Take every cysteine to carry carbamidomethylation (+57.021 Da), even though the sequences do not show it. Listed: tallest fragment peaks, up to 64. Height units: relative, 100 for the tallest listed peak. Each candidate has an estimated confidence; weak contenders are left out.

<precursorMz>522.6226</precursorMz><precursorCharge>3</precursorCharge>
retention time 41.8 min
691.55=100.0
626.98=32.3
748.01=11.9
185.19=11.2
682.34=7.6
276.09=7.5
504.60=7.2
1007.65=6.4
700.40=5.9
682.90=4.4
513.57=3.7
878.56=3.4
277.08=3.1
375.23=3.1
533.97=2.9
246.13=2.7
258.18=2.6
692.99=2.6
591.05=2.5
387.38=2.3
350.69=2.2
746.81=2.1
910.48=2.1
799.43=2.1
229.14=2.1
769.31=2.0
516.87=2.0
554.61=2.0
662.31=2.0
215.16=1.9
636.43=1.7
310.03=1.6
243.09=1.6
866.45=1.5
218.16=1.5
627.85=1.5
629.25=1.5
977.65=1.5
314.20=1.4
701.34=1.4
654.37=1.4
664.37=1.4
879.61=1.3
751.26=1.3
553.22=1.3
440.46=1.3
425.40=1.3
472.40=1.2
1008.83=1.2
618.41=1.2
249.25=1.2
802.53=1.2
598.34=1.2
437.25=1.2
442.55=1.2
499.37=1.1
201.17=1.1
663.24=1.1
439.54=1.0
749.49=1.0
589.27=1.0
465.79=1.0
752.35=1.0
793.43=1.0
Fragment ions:
276.09: y2
375.23: y3
700.40: y6
910.48: y8
533.97: y9++
626.98: y11++
691.55: y12++
748.01: y13++
185.19: b2
258.18: y2-H2O
701.34: y6 iso1
Best match: ALEGERPLPVEVEK
Estimated probability: 99%
Mods: none
Elemental formula: C69H116N18O23
Theoretical neutral mass: 1564.8461 Da
Explained intensity: 63%
Backbone bonds with an ion: 8 of 13
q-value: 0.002
Precursor neutral mass: 1564.846 Da
Termini: one end was not made by the enzyme

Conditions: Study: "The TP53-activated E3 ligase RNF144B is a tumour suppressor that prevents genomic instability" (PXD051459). The origin of the sample is Mus musculus. Experimental condition: material: oncogene-expressing (E1A, HRas G12V) mouse embryonic fibroblasts; genotype: control shRNA (Renilla); medium: DMEM with 10% FBS. The protease here was trypsin. For these measurements the instrument was Orbitrap Eclipse and fragmentation was done by HCD. Fragment masses are of low resolution, good to about 0.5 m/z.